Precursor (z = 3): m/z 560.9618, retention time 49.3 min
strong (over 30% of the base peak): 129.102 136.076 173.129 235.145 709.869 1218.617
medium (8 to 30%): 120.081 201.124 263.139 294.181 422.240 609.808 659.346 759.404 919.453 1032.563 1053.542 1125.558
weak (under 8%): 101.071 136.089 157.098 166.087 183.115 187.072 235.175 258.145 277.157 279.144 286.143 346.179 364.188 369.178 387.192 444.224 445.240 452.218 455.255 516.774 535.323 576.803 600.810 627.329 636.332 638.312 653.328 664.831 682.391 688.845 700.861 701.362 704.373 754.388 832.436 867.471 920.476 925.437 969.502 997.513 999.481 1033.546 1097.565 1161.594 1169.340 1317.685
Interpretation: unassigned

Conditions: Organisms in this study: Nitratidesulfovibrio vulgaris str. Hildenborough and Methanococcus maripaludis S2. Experimental condition: treatment: monoculture; material: whole cells; medium: CCMA medium, anaerobic, 37 °C; time: stationary phase. The protease used was trypsin. Spectra from Orbitrap Exploris 480, fragmentation method HCD.